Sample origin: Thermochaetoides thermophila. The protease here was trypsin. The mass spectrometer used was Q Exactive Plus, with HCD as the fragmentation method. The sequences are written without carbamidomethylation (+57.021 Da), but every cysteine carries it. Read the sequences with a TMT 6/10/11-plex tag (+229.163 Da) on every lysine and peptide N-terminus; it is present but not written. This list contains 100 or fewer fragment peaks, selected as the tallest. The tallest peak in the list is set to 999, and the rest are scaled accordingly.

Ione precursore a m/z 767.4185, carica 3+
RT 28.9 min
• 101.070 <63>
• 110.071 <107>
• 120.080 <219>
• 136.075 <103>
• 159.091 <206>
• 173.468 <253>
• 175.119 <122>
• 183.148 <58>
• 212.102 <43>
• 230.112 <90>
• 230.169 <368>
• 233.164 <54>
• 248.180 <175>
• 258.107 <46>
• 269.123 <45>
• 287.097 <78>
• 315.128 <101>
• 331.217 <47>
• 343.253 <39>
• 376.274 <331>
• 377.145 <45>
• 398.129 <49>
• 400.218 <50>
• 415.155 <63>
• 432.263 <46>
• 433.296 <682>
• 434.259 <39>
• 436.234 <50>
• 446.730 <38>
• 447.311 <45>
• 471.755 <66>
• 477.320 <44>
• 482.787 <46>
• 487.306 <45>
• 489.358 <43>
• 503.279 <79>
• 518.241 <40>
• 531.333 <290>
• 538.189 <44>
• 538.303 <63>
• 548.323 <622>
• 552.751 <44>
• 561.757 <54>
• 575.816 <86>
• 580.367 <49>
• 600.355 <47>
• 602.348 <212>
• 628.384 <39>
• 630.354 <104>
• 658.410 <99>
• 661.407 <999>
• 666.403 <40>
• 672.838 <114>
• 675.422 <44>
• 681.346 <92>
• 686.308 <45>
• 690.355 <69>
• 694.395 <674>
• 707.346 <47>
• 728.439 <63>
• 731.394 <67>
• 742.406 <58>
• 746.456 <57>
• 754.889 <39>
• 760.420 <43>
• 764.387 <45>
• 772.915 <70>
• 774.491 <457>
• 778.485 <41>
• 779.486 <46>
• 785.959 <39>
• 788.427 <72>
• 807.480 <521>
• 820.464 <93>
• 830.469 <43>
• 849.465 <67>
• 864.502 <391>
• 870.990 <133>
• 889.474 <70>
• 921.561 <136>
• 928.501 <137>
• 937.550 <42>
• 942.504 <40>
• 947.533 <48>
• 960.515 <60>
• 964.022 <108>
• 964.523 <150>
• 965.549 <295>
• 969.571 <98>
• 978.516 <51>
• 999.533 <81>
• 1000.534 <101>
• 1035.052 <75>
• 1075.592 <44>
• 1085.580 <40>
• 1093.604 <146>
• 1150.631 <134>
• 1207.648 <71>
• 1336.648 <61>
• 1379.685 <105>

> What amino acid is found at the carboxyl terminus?
It is lysine (K).

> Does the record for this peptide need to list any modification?
Yes. On the peptide: deamidation on N15.

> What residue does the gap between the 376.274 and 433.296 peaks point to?
With a residue mass of 57.021, glycine (G) matches the gap of 57.022.

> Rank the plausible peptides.
TTVYLGTQGNDFILN(+0.98)GK - firm

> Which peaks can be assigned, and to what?
Imm-Q at 101.07, Imm-F at 120.08, Imm-Y at 136.08, int TQ-H2O at 212.10, int TQ at 230.11, whole tag at 230.17, int GND at 287.10, b1 at 331.22, y1 at 376.27, int NDF at 377.15, int LGTQ at 400.22, int QGND at 415.16, b2 at 432.26, y2 at 433.30, b3 at 531.33, y3 at 548.32, y8^2 at 575.82, y4 at 661.41, a4 at 666.40, b4 at 694.40, y5 at 774.49, a5 at 779.49, b5 at 807.48, b6 at 864.50, y6 at 921.56, a7 at 937.55, b7-H2O at 947.53, b7 at 965.55, b8-H2O at 1075.59, b8 at 1093.60, b9 at 1150.63, y9 at 1207.65, b11 at 1379.69

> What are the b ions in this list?
b1, b2, b3, b4, b5, b6, b7, b8, b9 and b11.

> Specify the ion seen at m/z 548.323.
The signal at m/z 548.323 is annotated y3: the last 3 residues (NGK), charge 1+.